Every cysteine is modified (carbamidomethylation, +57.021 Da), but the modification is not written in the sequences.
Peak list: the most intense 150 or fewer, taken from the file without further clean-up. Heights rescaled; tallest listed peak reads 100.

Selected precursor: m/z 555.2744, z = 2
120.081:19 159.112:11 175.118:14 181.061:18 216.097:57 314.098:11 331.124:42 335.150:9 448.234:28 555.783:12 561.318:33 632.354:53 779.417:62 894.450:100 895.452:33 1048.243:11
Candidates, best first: {"SQDFALLCR": "confident"}
Elemental formula: C47H76N14O15S
Calculated monoisotopic mass: 1108.5335 Da
Intensity explained: 90%
Observed mass: 1108.534 Da
Residues the ladder does not order: S1-Q2
Annotation:
  120.081 Imm-F
  175.118 y(1)+
  216.097 b(2)+
  314.098 b(3)-NH3+
  331.124 b(3)+
  335.150 y(2)+
  448.234 y(3)+
  561.318 y(4)+
  632.354 y(5)+
  779.417 y(6)+
  894.450 y(7)+
  895.452 y(7)+ isotope

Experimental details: The origin of the sample is Canis lupus familiaris. Sample details: strain: MDCK; material: small extracellular vesicles (100,000 g pellet) from conditioned medium; medium: culture medium without fetal bovine serum. Proteolytic enzyme: trypsin. Mass spectrometer used: Q Exactive.